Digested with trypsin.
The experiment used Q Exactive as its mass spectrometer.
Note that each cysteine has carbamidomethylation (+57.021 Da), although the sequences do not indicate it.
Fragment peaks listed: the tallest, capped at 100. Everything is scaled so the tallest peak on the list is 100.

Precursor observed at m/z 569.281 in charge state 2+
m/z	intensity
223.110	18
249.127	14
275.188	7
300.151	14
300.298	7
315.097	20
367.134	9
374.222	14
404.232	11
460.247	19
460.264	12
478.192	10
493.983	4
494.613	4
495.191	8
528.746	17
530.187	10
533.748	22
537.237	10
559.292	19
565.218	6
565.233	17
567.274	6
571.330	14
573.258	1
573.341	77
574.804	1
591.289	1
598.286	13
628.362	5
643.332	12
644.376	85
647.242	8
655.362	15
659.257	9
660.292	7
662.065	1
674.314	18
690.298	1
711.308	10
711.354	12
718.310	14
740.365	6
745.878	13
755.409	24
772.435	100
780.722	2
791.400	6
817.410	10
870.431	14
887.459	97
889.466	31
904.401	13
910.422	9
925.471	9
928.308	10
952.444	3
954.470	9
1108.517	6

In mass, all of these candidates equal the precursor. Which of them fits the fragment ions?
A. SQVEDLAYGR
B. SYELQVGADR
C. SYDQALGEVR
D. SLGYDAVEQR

Answer: C
Series b and y, matched ions: 0 for A, 1 for B, 6 for C and 0 for D.

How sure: 0.99
Explained peaks: 223.110 -> a2, 460.247 -> y4, 478.192 -> int. YDQA, 565.218 -> b5, 573.341 -> y5, 644.376 -> y6, 660.292 -> b6-H2O, 718.310 -> b7-NH3, 755.409 -> y7-NH3, 772.435 -> y7, 870.431 -> y8-NH3, 887.459 -> y8